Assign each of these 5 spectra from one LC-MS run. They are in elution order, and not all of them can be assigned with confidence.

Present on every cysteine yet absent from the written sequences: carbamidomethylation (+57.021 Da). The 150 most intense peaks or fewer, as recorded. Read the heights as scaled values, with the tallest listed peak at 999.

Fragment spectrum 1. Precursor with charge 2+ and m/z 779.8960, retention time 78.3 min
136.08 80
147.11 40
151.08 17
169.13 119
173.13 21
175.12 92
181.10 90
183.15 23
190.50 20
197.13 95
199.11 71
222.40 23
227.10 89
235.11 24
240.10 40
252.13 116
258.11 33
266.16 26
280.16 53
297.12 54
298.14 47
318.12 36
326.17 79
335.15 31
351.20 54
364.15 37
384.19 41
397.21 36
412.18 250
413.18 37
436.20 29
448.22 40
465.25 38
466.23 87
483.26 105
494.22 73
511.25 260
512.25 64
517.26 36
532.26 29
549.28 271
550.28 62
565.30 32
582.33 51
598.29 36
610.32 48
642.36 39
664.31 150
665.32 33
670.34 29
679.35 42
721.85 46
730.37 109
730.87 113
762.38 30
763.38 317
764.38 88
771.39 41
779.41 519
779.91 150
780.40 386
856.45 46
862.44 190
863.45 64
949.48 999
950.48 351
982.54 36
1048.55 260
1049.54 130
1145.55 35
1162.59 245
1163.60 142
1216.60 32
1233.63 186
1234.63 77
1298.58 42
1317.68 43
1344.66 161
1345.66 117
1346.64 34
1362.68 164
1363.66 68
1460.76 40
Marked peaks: [(949.48, "y(8)"), (950.48, "y(8) isotope"), (763.38, "y(6)"), (549.28, "y(4)"), (1048.55, "y(9)"), (511.25, "b(5)"), (412.18, "int(PT[Formyl]AN)"), (1162.59, "y(10)"), (862.44, "y(7)"), (1233.63, "y(11)"), (1362.68, "y(12)"), (1344.66, "y(12)-H2O"), (664.31, "y(5)"), (1163.60, "y(10) isotope"), (1049.54, "y(9) isotope"), (169.13, "a(2)"), (1345.66, "y(12)-H2O isotope"), (730.87, "y(13)^2+ isotope"), (730.37, "y(13)^2+"), (483.26, "a(5)"), (197.13, "b(2)"), (175.12, "y(1)"), (227.10, "int(PT[Formyl])"), (764.38, "y(6) isotope"), (326.17, "b(3)"), (1234.63, "y(11) isotope"), (494.22, "b(5)-NH3"), (199.11, "int(PT[Formyl]-CO)"), (512.25, "b(5) isotope"), (863.45, "y(7) isotope"), (550.28, "y(4) isotope"), (582.33, "a(6)"), (610.32, "b(6)"), (298.14, "int(PT[Formyl]A)"), (721.85, "y(13)-NH3^2+"), (679.35, "b(7)-H2O"), (771.39, "prec-NH3^2+"), (318.12, "y(2)-NH3"), (598.29, "int(PT[Formyl]ANVS)"), (397.21, "b(4)"), (1145.55, "y(10)-NH3"), (665.32, "y(5) isotope"), (1216.60, "y(11)-NH3"), (335.15, "y(2)"), (532.26, "y(4)-NH3"), (436.20, "y(3)")]
Suggested sequence: VPT[Formyl]ANVSVVDLTCR
Conf.: probable, 90%

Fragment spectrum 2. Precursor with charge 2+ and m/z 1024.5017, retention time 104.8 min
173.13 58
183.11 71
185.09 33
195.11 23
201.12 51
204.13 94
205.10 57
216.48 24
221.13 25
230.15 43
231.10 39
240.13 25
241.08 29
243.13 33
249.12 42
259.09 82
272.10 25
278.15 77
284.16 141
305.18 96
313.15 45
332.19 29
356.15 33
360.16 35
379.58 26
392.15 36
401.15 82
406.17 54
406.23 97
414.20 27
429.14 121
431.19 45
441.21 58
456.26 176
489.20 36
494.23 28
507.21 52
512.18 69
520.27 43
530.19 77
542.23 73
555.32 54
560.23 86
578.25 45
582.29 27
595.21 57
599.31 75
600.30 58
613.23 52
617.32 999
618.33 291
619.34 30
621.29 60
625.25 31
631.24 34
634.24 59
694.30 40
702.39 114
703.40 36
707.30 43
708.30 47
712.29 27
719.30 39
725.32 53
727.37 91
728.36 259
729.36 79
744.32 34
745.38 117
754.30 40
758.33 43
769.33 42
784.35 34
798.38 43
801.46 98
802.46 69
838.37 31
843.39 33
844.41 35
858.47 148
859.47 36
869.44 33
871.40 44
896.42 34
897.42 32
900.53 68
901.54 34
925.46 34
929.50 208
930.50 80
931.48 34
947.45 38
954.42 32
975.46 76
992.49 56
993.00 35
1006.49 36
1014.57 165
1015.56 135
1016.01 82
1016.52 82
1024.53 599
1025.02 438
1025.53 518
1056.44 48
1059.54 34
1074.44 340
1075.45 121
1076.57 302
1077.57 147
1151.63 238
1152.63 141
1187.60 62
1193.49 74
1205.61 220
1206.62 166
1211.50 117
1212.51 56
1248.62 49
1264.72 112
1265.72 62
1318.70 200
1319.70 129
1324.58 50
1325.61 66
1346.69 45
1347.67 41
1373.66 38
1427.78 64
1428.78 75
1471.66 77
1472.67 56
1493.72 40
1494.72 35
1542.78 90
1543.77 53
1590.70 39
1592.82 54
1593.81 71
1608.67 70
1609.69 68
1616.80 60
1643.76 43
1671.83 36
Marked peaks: [(617.32, "y(6)"), (1076.57, "y(10)"), (618.33, "y(6) isotope"), (728.36, "y(7)-NH3"), (1205.61, "y(11)"), (929.50, "y(9)"), (1318.70, "y(12)"), (456.26, "y(9)-H2O^2+"), (1206.62, "y(11) isotope"), (858.47, "y(8)"), (1077.57, "y(10) isotope"), (284.16, "b(3)-H2O"), (1319.70, "y(12) isotope"), (429.14, "int(MD[Dehydrated]AE)"), (745.38, "y(7)"), (406.23, "y(4)"), (305.18, "y(3)"), (204.13, "y(2)"), (727.37, "y(7)-H2O"), (401.15, "int(TMD[Dehydrated]A)"), (930.50, "y(9) isotope"), (729.36, "y(7)-NH3 isotope"), (599.31, "y(6)-H2O"), (183.11, "b(2)-H2O"), (1187.60, "y(11)-H2O"), (600.30, "y(6)-NH3"), (173.13, "a(2)"), (201.12, "b(2)"), (313.15, "int(PNT)"), (520.27, "y(5)"), (859.47, "y(8) isotope"), (1059.54, "y(10)-NH3"), (843.39, "b(8)"), (243.13, "int(EL)"), (954.42, "b(9)-H2O"), (712.29, "b(7)-H2O"), (414.20, "int(PNTT)")]
Suggested sequence: VTTMD[Dehydrated]AELEFAIQPNTTGK
Conf.: possible, 60%
Competing matches: VTT[Dehydrated]MDAELEFAIQPNTTGK (unlikely, 15%); VTTMDAE[Dehydrated]LEFAIQPNTTGK (unlikely, 10%)
The doubt is over which residue is modified.

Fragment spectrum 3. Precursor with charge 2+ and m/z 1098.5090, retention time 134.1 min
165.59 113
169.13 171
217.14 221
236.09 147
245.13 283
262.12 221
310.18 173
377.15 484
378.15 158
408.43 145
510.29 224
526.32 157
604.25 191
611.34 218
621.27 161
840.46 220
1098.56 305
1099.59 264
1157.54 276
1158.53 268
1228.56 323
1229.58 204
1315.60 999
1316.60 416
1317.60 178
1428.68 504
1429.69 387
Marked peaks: [(1315.60, "y(12)"), (1428.68, "y(13)"), (377.15, "int(FND)"), (1316.60, "y(12) isotope"), (1429.69, "y(13) isotope"), (1228.56, "y(11)"), (245.13, "b(2)"), (1157.54, "y(10)"), (510.29, "y(4)"), (262.12, "int(FN)"), (217.14, "a(2)"), (611.34, "y(5)"), (604.25, "b(5)-NH3"), (1317.60, "y(12) 2nd isotope"), (310.18, "y(2)"), (621.27, "b(5)"), (378.15, "int(FND) isotope")]
Suggested sequence: LMFNDFLSASS[Formyl]DTQTSLYK
Conf.: possible, 40%
Competing matches: LMFNDFLSAS[Formyl]SDTQTSLYK (possible, 40%)
The doubt is over which residue is modified.

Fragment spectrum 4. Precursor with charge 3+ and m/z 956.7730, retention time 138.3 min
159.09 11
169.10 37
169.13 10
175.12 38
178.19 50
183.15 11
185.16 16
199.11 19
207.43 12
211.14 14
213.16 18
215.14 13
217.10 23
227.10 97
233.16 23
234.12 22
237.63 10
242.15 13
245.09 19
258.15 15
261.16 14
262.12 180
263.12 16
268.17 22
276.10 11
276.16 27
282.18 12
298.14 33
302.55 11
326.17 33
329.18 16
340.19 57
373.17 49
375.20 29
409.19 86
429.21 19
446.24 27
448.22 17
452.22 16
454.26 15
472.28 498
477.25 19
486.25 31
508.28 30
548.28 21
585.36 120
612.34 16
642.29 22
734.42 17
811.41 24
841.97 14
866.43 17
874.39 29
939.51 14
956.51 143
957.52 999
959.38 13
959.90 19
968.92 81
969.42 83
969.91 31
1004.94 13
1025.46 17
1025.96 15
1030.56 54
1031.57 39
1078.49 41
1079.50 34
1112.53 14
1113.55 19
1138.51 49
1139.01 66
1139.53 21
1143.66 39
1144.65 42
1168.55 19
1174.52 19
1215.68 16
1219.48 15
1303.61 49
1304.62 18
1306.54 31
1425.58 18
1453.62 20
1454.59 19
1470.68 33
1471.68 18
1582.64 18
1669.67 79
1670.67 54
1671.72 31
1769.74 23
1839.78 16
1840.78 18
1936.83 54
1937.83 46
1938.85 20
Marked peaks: [(262.12, "b(2)"), (409.19, "b(3)"), (969.42, "y(18)^2+ isotope"), (968.92, "y(18)^2+"), (1669.67, "y(15)"), (1139.01, "y(21)^2+ isotope"), (340.19, "int(PEL)"), (1936.83, "y(18)"), (1670.67, "y(15) isotope"), (1138.51, "y(21)^2+"), (1937.83, "y(18) isotope"), (175.12, "y(1)"), (298.14, "int(APE)"), (1306.54, "y(12)"), (969.91, "y(18)^2+ 2nd isotope"), (508.28, "int(PELPA)"), (375.20, "int(NFL)"), (874.39, "y(8)"), (446.24, "int(NFLA)"), (234.12, "a(2)"), (642.29, "y(6)"), (268.17, "int(PAV)"), (245.09, "b(2)-NH3"), (1582.64, "y(14)"), (1840.78, "y(17) isotope"), (448.22, "y(4)"), (1025.46, "y(19)^2+"), (1839.78, "y(17)"), (263.12, "b(2) isotope"), (1025.96, "y(19)^2+ isotope"), (258.15, "int(AVS)"), (282.18, "int(LAP)")]
Suggested sequence: FNFLAPELPAVSEFSTS[Formyl]ETMGHSADR
Conf.: possible, 55%
Competing matches: FNFLAPELPAVSEFST[Formyl]SETMGHSADR (unlikely, 25%); FNFLAPELPAVSEFS[Formyl]TSETMGHSADR (unlikely, 10%)
The doubt is over which residue is modified.

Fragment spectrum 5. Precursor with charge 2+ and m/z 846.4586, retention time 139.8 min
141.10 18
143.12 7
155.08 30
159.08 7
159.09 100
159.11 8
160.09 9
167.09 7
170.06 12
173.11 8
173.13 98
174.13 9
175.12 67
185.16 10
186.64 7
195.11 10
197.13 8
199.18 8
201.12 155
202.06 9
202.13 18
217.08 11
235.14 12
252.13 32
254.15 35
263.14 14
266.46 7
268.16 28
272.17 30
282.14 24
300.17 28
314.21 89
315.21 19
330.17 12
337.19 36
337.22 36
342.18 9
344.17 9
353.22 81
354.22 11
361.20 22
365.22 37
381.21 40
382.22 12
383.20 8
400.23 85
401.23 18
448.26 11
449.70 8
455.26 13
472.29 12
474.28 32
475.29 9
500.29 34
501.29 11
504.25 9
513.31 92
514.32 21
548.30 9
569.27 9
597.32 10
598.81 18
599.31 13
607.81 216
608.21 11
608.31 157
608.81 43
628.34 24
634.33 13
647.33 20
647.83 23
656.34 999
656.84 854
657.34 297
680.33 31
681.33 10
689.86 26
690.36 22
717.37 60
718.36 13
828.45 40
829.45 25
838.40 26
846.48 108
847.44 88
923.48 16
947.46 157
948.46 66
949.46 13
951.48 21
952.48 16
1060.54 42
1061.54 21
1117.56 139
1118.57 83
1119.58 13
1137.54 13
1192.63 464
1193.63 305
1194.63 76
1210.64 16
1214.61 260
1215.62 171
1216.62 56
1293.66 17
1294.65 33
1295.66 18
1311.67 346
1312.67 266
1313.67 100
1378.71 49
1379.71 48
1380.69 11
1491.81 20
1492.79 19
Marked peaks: [(1192.63, "y(12)"), (1193.63, "y(12) isotope"), (201.12, "b(2)"), (159.09, "imm. W"), (173.13, "a(2)"), (513.31, "y(5)"), (314.21, "b(3)"), (400.23, "y(4)"), (1194.63, "y(12) 2nd isotope"), (175.12, "y(1)"), (1378.71, "y(13)"), (1379.71, "y(13) isotope"), (828.45, "y(8)"), (500.29, "b(4)"), (689.86, "y(13)^2+"), (829.45, "y(8) isotope"), (628.34, "y(6)"), (690.36, "y(13)^2+ isotope"), (514.32, "y(5) isotope"), (1491.81, "y(14)"), (315.21, "b(3) isotope"), (202.13, "b(2) isotope"), (401.23, "y(4) isotope"), (472.29, "a(4)"), (382.22, "y(4)-H2O"), (501.29, "b(4) isotope"), (160.09, "imm. W isotope"), (548.30, "y(11)^2+"), (174.13, "a(2) isotope"), (383.20, "y(4)-NH3")]
Suggested sequence: TVLWPN[Ammonia-loss]GLSLDIPAGR
Conf.: likely, 70%

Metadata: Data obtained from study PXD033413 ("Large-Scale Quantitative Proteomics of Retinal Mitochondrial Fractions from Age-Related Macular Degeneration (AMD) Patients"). Biological source: Homo sapiens. Label-free quantitative proteomics of organelle (mitochondria)-enriched fractions of retinal pigment epithelium from human donor eyes, comparing donors without AMD (Minnesota Grading System stage 1) with donors with early AMD (stage 2). The aim is to find dysregulation of the RPE mitochondrial proteome during the transition from healthy aging to early AMD. Conditions of this sample: material: retinal pigment epithelium, organelle-enriched fraction; clinical group: no AMD (Minnesota Grading System stage 1). Proteolysis: trypsin. Source instrument: Orbitrap Fusion Lumos.